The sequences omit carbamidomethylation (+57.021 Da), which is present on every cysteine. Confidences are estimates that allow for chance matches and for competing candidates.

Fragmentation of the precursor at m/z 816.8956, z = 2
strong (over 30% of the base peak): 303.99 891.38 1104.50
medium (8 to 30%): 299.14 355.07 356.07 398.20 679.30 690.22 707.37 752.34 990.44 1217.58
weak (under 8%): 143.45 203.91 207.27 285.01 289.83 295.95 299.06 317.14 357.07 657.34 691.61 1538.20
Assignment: ASGTVLNVPDTSDNSR
P(correct): 90%
PTMs: none | Formula: C65H109N21O28 | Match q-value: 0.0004 | Protein: Serine/threonine-protein kinase MRCK beta (CDC42BPB, E1BP72) | Species: Bos taurus | Neutral mass: 1631.777 Da
Peaks accounted for:
299.14 b4-H2O
317.14 b4
398.20 b5-H2O
679.30 y6
891.38 y8
990.44 y9
1104.50 y10
1217.58 y11

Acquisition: The specimen is from Bos taurus. Sample conditions: material: hypothalamic arcuate nucleus. The peptides result from digestion with trypsin. Instrument: Q Exactive HF; fragmentation: HCD.